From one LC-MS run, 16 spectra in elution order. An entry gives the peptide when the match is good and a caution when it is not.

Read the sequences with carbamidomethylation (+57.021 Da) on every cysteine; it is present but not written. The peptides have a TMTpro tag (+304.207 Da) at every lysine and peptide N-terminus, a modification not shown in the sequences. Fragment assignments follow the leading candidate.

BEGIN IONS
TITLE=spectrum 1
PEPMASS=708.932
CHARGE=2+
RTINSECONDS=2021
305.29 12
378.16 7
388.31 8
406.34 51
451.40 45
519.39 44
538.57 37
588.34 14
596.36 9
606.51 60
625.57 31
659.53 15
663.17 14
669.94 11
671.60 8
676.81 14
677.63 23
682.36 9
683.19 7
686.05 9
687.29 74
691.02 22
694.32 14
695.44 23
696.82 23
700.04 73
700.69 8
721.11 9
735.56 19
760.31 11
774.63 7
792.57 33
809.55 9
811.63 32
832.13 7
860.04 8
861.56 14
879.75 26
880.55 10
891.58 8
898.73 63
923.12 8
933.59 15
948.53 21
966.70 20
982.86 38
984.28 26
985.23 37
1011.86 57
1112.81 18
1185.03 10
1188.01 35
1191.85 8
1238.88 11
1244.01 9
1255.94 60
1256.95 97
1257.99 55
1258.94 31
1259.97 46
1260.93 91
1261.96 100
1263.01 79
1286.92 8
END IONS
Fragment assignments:
451.40: y1+ +K
538.57: y2+ +S
625.57: y3+ +S
811.63: y5+ +VS
898.73: y6+ +S
1011.86: y7+ +I
406.34: b1+ +T
519.39: b2+ +I
606.51: b3+ +S
792.57: b5+ +VS
879.75: b6+ +S
966.70: b7+ +S
695.44: y4-NH3+
588.34: b3-H2O+
774.63: b5-H2O+
861.56: b6-H2O+
948.53: b7-H2O+
378.16: a1+
677.63: a4+
700.04: prec-H2O++
Best match: TISVSSSK
Estimated confidence: 0.99
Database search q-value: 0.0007

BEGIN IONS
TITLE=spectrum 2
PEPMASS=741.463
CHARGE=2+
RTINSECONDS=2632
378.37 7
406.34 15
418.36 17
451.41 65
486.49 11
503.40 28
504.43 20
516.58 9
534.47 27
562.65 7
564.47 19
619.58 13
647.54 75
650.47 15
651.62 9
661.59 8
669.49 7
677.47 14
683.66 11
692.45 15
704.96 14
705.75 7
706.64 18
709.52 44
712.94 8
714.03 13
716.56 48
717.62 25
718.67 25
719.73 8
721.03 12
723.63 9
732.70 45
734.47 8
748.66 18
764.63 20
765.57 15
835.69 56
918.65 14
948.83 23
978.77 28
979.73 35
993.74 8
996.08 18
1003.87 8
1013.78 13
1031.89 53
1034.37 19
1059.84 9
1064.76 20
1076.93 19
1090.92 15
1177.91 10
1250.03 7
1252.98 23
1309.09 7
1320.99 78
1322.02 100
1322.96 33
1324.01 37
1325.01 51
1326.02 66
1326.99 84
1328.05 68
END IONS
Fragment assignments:
451.41: y1+ +K
564.47: y2+ +I
651.62: y3+ +S
748.66: y4+ +P
835.69: y5+ +S
418.36: y5++
948.83: y6+ +L
1076.93: y7+ +Q
406.34: b1+ +T
534.47: b2+ +Q
647.54: b3+ +L
734.47: b4+ +S
918.65: b6+ +PS
1031.89: b7+ +I
716.56: b4-H2O+
1013.78: b7-H2O+
378.37: a1+
619.58: a3+
732.70: prec-H2O++
717.62: b4-H2O+ isotope
Best match: TQLSPSIK
Estimated confidence: 0.99
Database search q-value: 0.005

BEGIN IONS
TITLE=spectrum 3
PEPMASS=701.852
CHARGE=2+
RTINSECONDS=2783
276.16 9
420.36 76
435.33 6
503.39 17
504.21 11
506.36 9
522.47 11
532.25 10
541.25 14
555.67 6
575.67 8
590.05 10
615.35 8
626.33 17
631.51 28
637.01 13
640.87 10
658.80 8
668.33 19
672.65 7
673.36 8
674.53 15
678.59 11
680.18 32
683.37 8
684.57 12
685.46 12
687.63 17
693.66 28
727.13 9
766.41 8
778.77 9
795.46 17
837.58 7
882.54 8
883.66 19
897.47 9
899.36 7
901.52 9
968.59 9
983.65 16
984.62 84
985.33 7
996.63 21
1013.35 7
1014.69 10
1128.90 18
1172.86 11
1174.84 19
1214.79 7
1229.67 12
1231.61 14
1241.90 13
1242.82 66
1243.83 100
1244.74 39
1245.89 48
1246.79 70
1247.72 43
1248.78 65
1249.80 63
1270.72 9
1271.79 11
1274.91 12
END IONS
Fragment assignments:
276.16: y2+ +TR
983.65: y8+
420.36: b1+ +D
795.46: b4+ +FEV
882.54: b5+ +S
1013.35: b6+ +M
503.39: y4-H2O+
678.59: b3-H2O+
668.33: a3+
Best match: DFEVSMNTR
Estimated confidence: 0.90
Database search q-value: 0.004

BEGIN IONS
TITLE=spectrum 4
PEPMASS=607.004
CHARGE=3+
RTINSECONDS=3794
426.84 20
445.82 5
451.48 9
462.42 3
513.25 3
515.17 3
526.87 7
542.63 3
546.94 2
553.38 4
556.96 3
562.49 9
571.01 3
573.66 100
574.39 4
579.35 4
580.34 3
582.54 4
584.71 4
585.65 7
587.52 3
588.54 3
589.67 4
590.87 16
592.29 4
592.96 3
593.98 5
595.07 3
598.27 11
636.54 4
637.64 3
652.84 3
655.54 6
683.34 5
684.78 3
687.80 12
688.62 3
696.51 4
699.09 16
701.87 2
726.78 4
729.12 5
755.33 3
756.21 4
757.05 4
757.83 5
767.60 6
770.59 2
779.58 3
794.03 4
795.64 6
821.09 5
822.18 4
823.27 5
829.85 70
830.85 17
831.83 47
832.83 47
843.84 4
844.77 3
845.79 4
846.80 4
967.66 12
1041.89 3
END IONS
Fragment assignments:
967.66: y8+
426.84: b2++ +KD
562.49: b5++ +AEA
Best match: KDAEAWFTSR
Estimated confidence: 0.90
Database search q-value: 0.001

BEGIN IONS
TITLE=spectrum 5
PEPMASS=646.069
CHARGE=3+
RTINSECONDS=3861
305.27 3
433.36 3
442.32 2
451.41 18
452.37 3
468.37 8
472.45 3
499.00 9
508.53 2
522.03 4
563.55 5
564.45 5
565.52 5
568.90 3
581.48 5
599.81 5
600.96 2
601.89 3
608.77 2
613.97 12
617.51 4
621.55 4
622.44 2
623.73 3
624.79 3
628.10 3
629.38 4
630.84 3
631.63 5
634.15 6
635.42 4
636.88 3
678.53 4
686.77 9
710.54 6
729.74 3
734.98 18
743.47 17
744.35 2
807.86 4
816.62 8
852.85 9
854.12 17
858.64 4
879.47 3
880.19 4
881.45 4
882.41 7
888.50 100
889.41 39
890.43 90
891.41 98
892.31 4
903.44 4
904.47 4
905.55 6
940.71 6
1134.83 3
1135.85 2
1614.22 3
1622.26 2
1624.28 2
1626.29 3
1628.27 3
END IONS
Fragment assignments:
451.41: y1+ +K
499.00: y3++ +LK
613.97: y5++ +TE
678.53: y6++ +E
468.37: b1+ +Y
581.48: b2+ +I
710.54: b3+ +E
940.71: b5+ +TE
743.47: b7++ +LK
433.36: y1-H2O+
734.98: y7++ or b7-NH3++
452.37: y1+ isotope
Best match: YIETELKK
Estimated confidence: 0.90
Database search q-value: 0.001

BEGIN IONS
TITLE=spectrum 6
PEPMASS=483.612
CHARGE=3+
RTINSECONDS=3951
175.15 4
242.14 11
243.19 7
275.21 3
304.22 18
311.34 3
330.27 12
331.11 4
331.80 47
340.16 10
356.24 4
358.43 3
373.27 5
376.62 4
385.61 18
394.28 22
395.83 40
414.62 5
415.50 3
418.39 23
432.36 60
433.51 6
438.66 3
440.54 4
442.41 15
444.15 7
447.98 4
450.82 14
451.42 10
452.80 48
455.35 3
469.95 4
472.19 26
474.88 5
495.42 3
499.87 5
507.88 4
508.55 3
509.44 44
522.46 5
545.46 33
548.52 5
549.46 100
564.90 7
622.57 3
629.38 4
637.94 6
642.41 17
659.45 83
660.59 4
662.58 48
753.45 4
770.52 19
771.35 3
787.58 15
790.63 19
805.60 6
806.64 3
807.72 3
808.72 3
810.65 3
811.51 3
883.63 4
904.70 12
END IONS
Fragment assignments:
175.15: y1+ +R
304.22: y2+ +E
432.36: y3+ +Q
545.46: y4+ +L
659.45: y5+ +N
330.27: y5++
787.58: y6+ +Q
394.28: y6++
450.82: y7++ +L
418.39: b1+ +I
549.46: b2+ +M
662.58: b3+ +L
790.63: b4+ +Q
395.83: b4++
904.70: b5+ +N
452.80: b5++
509.44: b6++ +L
642.41: y5-NH3+
770.52: y6-NH3+
883.63: y7-NH3+
433.51: y3+ isotope
660.59: y5+ isotope
771.35: y6-NH3+ isotope
Best match: IMLQNLQER
Estimated confidence: 0.99
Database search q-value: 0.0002

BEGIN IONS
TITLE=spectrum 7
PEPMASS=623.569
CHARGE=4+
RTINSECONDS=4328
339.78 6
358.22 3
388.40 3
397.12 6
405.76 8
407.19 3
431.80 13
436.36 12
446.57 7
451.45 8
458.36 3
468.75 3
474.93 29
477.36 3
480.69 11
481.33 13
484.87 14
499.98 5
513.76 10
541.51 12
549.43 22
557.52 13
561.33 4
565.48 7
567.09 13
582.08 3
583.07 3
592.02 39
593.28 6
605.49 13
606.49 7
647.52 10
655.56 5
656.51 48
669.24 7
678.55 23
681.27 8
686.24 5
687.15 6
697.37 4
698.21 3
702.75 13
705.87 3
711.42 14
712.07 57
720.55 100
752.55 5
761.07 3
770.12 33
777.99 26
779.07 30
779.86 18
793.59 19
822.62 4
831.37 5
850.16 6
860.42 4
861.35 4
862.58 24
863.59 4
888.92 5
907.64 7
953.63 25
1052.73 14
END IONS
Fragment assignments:
451.45: y1+ +K
565.48: y2+ +N
702.75: y3+ +H
484.87: y5++ +HE
541.51: y6++ +I
592.02: y7++ +T
656.51: y8++ +E
720.55: y9++ +Q
770.12: y10++ +V
850.16: y11++ +C
907.64: y12++ +D
605.49: y12+++
436.36: b1+ +M
549.43: b2+ +L
678.55: b3+ +E
793.59: b4+ +D
953.63: b5+ +C
1052.73: b6+ +V
655.56: b8++ +QE
Best match: MLEDCVQETIHEHNK
Estimated confidence: 0.99
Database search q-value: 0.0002

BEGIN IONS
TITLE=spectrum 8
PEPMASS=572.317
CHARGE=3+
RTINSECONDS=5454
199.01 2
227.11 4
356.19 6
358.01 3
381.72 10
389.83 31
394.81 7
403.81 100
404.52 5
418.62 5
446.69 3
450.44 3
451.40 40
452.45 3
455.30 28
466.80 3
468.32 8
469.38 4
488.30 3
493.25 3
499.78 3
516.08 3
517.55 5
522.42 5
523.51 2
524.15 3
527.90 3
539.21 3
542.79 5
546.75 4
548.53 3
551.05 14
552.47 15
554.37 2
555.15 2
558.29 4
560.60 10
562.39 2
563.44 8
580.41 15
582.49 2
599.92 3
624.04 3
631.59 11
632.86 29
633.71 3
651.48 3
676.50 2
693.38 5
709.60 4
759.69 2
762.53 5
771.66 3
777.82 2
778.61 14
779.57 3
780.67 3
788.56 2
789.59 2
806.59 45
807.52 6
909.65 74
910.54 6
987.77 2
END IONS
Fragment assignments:
451.40: y1+ +K
580.41: y2+ +E
709.60: y3+ +E
806.59: y4+ +P
403.81: y4++
599.92: y7++ +NM(ox)M
404.52: b1+ +V
517.55: b2+ +L
631.59: b3+ +N
778.61: b4+ +M(ox)
389.83: b4++
909.65: b5+ +M
455.30: b5++
632.86: b8++ +PEE
563.44: y2-NH3+
452.45: y1+ isotope
779.57: b4+ isotope
807.52: y4+ isotope
910.54: b5+ isotope
Best match: VLNM(ox)MPEEK
Estimated confidence: 0.80
Could also be: VLNMM(ox)PEEK, probability 0.20

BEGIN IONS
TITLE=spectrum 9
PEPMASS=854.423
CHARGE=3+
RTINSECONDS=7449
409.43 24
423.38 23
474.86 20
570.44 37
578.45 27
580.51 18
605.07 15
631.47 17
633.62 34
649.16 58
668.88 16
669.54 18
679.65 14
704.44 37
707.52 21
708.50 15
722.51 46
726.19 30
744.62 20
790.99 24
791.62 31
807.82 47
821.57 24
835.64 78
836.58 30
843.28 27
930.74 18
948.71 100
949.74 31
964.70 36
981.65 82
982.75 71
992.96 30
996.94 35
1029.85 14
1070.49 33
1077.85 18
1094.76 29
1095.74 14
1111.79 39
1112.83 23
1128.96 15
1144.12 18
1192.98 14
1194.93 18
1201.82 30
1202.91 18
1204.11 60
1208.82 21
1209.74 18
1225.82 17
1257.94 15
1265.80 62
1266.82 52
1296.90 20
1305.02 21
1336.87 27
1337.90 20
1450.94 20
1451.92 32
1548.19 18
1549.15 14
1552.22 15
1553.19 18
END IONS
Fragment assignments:
423.38: y3+ +FTR
570.44: y4+ +F
707.52: y5+ +H
821.57: y6+ +N
981.65: y7+ +C
1094.76: y8+ +I
605.07: y9++ +N
1265.80: y10+ +G
633.62: y10++
1336.87: y11+ +A
726.19: y12++ +N
807.82: y13++ +Y
992.96: y17++
578.45: b3+ +ASD
722.51: b5+ +GS
835.64: b6+ +L
948.71: b7+ +L
1111.79: b8+ +Y
1225.82: b9+ +N
1296.90: b10+ +A
649.16: b10++
790.99: b13++ +GNI
996.94: b16++ +CNH
1070.49: b17++ +F
930.74: b7-H2O+
1208.82: y9+ or b9-NH3+
836.58: b6+ isotope
949.74: b7+ isotope
1095.74: y8+ isotope
1112.83: b8+ isotope
1266.82: y10+ isotope
1337.90: y11+ isotope
Best match: ASDGSLLYNAGNICNHFFTR
Estimated confidence: 0.99
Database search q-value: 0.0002

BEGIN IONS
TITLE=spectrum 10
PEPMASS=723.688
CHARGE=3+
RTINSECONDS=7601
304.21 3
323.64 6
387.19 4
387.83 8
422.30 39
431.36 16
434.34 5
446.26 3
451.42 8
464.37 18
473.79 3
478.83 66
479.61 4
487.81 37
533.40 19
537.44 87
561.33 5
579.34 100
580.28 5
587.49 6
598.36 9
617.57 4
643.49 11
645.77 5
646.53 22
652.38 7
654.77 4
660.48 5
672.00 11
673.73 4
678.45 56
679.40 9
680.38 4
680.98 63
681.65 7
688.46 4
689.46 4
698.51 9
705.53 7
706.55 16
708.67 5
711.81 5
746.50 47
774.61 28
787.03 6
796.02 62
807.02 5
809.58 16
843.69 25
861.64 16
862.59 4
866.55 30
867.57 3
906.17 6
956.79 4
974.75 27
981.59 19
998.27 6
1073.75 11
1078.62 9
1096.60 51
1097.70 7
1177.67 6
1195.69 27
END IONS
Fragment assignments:
304.21: y2+ +ER
464.37: y3+ +C
579.34: y4+ +D
678.45: y5+ +V
809.58: y6+ +M
866.55: y7+ +G
981.59: y8+ +D
1096.60: y9+ +D
1195.69: y10+ +V
598.36: y10++
698.51: y12++ +SL
434.34: b1+ +E
533.40: b2+ +V
646.53: b3+ +L
774.61: b4+ +Q
861.64: b5+ +S
431.36: b5++
974.75: b6+ +L
1073.75: b7+ +V
537.44: b7++
680.98: b10++ +DDG
746.50: b11++ +M
796.02: b12++ +V
998.27: b15++ +DCE
446.26: y3-H2O+
561.33: y4-H2O+
660.48: y5-H2O+
843.69: b5-H2O+
956.79: b6-H2O+
643.49: b9-H2O++
672.00: b10-H2O++
787.03: b12-H2O++
580.28: y4+ isotope
679.40: y5+ isotope
862.59: b5+ isotope
867.57: y7+ isotope
1097.70: y9+ isotope
Best match: EVLQSLVDDGMVDCER
Estimated confidence: 0.99
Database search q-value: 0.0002

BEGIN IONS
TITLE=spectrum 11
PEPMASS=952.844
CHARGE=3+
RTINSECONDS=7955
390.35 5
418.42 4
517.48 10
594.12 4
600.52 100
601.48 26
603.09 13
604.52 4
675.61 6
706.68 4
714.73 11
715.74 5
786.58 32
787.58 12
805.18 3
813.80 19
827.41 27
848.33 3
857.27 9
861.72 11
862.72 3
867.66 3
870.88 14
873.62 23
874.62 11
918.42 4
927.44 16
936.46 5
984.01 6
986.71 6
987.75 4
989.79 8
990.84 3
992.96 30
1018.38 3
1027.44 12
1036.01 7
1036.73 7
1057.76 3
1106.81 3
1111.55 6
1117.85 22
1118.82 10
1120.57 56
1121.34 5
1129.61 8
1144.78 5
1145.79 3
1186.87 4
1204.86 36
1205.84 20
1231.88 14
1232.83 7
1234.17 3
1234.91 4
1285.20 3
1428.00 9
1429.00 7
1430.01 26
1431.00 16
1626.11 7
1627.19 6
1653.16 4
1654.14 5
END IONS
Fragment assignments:
390.35: y4+
600.52: y6+ +PI
786.58: y7+ +W
873.62: y8+ +S
986.71: y9+ +L
1057.76: y10+ +A
1144.78: y11+ +S
1231.88: y12+ +S
1428.00: y14+ +PV
1653.16: y16+ +PQ
827.41: y16++
870.88: y17++ +S
418.42: b1+ +I
517.48: b2+ +V
604.52: b3+ +S
675.61: b4+ +A
861.72: b6+ +GE
989.79: b7+ +Q
1117.85: b8+ +Q
1204.86: b9+ +S
603.09: b9++
1430.01: b11+ +PQ
1626.11: b13+ +PV
813.80: b13++
857.27: b14++ +S
992.96: b17++ +SAL
1186.87: b9-H2O+
848.33: b14-H2O++
927.44: b16-H2O++
1027.44: b18-H2O++
1120.57: b19-H2O++
714.73: y14++ or b5-H2O+
601.48: y6+ isotope
787.58: y7+ isotope
862.72: b6+ isotope
874.62: y8+ isotope
987.75: y9+ isotope
990.84: b7+ isotope
1118.82: b8+ isotope
1145.79: y11+ isotope
1205.84: b9+ isotope
1232.83: y12+ isotope
1429.00: y14+ isotope
1431.00: b11+ isotope
1627.19: b13+ isotope
Best match: IVSAGEQQSPQPVSSALSWPITGGR
Estimated confidence: 0.99
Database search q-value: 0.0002

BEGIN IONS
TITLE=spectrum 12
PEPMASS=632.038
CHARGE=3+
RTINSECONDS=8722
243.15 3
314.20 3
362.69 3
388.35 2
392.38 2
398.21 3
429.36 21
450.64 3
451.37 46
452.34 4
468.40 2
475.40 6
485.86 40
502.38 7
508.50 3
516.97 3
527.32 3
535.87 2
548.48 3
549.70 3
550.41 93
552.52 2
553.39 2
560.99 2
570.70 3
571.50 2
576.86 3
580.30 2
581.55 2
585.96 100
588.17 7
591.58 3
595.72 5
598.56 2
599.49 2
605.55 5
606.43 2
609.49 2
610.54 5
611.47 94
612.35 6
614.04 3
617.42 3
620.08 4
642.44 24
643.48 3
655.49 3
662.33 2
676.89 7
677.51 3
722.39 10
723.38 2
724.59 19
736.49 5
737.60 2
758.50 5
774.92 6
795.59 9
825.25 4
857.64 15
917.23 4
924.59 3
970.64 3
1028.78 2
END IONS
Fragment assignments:
451.37: y1+ +K
611.47: y2+ +C
724.59: y3+ +L
795.59: y4+ +A
924.59: y5+ +E
475.40: b2+ +AV
758.50: b5+ +PAD
857.64: b6+ +V
429.36: b6++
970.64: b7+ +L
485.86: b7++
550.41: b8++ +E
585.96: b9++ +A
642.44: b10++ +L
722.39: b11++ +C
452.34: y1+ isotope
612.35: y2+ isotope
Best match: AVPADVLEALCK
Estimated confidence: 0.99
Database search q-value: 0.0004

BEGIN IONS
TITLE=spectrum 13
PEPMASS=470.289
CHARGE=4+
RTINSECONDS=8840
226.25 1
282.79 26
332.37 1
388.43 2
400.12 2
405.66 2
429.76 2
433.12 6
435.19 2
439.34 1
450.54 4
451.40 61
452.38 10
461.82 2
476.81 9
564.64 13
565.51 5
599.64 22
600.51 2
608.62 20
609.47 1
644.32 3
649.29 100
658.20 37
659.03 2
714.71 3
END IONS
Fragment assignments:
451.40: y1+ +K
282.79: y2++ +L
608.62: b8++
658.20: b9++ +V
599.64: b8-H2O++
564.64: y2+ or b7++
452.38: y1+ isotope
Best match: EPFHSILSVLK
Estimated confidence: 0.90
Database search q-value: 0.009

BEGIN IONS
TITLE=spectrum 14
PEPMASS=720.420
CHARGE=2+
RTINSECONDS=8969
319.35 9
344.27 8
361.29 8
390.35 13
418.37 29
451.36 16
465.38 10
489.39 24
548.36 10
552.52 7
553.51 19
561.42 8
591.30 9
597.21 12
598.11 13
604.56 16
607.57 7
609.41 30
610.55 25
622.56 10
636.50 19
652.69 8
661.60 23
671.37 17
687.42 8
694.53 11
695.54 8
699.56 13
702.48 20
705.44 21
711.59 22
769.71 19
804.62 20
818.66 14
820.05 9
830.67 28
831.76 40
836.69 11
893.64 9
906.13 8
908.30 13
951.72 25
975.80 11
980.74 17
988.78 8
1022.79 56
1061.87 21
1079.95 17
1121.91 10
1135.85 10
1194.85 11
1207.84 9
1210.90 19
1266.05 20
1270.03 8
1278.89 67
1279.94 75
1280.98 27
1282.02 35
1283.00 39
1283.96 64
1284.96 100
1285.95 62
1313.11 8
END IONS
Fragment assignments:
361.29: y2+ +WR
604.56: y5+ +GSV
804.62: y7+ +SL
951.72: y8+ +F
1022.79: y9+ +A
418.37: b1+ +L
489.39: b2+ +A
636.50: b3+ +F
836.69: b5+ +SL
893.64: b6+ +G
980.74: b7+ +S
1079.95: b8+ +V
1266.05: b9+ +W
344.27: y2-NH3+
699.56: y6-H2O+
705.44: b4-H2O+
818.66: b5-H2O+
1061.87: b8-H2O+
390.35: a1+
711.59: prec-H2O++
Best match: LAFSLGSVWR
Estimated confidence: 0.99
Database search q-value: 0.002

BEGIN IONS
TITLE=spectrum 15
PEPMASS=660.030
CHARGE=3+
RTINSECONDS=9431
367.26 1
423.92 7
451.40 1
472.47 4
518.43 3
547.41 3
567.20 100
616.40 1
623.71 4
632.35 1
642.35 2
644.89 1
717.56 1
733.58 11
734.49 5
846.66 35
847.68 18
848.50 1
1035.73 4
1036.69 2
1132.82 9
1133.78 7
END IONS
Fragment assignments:
1035.73: y8+
518.43: y8++
1132.82: y9+ +P
567.20: y9++
623.71: y10++ +L
547.41: b2+ +EI
733.58: b3+ +W
846.66: b4+ +L
423.92: b4++
472.47: b5++ +P
734.49: b3+ isotope
847.68: b4+ isotope
1036.69: y8+ isotope
1133.78: y9+ isotope
Best match: EIWLPPPQFYEVR
Estimated confidence: 0.90
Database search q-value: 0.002

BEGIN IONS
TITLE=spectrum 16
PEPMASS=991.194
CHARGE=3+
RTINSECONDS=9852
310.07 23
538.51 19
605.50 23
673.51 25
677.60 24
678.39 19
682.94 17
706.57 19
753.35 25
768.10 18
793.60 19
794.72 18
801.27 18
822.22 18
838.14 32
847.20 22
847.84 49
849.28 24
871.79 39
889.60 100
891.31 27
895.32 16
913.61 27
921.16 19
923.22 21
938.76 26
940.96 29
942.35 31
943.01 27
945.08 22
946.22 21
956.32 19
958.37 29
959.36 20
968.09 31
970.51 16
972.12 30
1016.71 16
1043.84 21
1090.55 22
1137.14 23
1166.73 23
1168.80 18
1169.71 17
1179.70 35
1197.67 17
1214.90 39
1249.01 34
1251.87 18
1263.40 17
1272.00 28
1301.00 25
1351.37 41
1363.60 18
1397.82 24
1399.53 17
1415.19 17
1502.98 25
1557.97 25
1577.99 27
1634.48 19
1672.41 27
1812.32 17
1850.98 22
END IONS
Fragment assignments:
1214.90: y11+
913.61: y17++
889.60: b6+
1557.97: b12+
1399.53: b24++
1197.67: y11-NH3+
1397.82: y13-NH3+
Best match: VTEPSAPCQALVSIGDLQATFHGIR
Estimated confidence: 0.90
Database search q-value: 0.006

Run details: Species of origin: Homo sapiens. Recorded for this sample: strain: HEK293T; material: cell lysate, soluble fraction after heating; treatment: thermal gradient 42-62 °C (PISA). The sample was digested using trypsin. The fragmentation method was CID, and the measurements were made on Orbitrap Eclipse. Fragment masses are of low resolution, good to about 0.5 m/z.